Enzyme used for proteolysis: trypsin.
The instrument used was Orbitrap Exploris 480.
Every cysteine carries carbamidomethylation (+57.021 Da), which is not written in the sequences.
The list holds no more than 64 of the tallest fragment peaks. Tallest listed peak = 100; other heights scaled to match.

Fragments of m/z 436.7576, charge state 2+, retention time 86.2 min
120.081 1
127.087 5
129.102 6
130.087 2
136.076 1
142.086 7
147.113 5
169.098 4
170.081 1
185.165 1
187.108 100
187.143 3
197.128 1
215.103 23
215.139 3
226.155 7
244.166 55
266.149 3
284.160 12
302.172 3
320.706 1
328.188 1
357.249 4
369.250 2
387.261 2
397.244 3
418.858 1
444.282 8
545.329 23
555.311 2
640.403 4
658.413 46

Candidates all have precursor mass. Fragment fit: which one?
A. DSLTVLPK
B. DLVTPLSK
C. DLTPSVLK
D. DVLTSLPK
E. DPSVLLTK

D - DVLTSLPK. Matches among the b and y ions: 3 for A, 4 for B, 1 for C, 8 for D and 1 for E.

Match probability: 0.99
Fragment annotation: a2 at 187.108 | y2 at 244.166 | y6 at 658.413 | y5 at 545.329 | b2 at 215.103 | internal LTS-H2O at 284.160 | y4 at 444.282 | y2-H2O at 226.155 | y1-H2O at 129.102 | y1 at 147.113 | y6-H2O at 640.403 | y3 at 357.249 | internal LTS at 302.172 | internal LT at 215.139 | internal LT-CO at 187.143 | y1-NH3 at 130.087 | internal LT-H2O at 197.128 | b3 at 328.188 | y6-H2O++ at 320.706